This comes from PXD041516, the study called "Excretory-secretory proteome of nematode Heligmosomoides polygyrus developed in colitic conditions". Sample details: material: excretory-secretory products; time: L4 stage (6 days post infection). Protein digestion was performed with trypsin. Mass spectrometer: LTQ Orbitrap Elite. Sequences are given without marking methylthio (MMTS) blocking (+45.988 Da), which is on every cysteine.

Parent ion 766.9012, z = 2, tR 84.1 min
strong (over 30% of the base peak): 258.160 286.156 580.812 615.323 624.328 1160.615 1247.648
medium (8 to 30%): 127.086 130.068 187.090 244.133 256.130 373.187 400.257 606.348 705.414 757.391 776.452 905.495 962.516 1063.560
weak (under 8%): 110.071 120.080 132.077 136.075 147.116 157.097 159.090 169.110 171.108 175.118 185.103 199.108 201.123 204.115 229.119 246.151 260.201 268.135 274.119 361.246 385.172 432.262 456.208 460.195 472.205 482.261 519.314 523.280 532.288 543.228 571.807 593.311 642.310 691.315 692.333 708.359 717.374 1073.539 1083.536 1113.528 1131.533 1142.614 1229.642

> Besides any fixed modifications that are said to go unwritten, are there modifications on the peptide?
No modification to report.

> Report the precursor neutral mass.
It is 1531.788 Da, since (m/z − 1.00728) × 2 gives that value.

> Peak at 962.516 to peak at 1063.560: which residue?
Peak-to-peak difference 101.044; matches threonine (T), residue mass 101.048.

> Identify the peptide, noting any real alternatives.
  VWSPTGEAVSSATLK (near certain, 99%)

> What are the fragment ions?
159.090 -> immonium W | 199.108 -> int(PT) | 256.130 -> int(PTG) | 258.160 -> a2 | 274.119 -> int(WS) | 286.156 -> b2 | 361.246 -> y3 | 373.187 -> b3 | 385.172 -> int(PTGE) | 456.208 -> int(PTGEA) | 519.314 -> y5 | 523.280 -> y11-H2O++ | 532.288 -> y11++ | 571.807 -> y12-H2O++ | 580.812 -> y12++ | 606.348 -> y6 | 615.323 -> y13-H2O++ | 624.328 -> y13++ | 705.414 -> y7 | 708.359 -> y14-H2O++ | 717.374 -> y14++ | 776.452 -> y8 | 905.495 -> y9 | 962.516 -> y10 | 1063.560 -> y11 | 1142.614 -> y12-H2O | 1160.615 -> y12 | 1229.642 -> y13-H2O | 1247.648 -> y13

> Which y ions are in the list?
y3, y5, y6, y7, y8, y9, y10, y11, y12, y13 and y14.

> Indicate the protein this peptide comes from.
Immunoglobulin I-set domain protein (HPBE_LOCUS6283, A0A3P8B708), residues 2013 to 2027.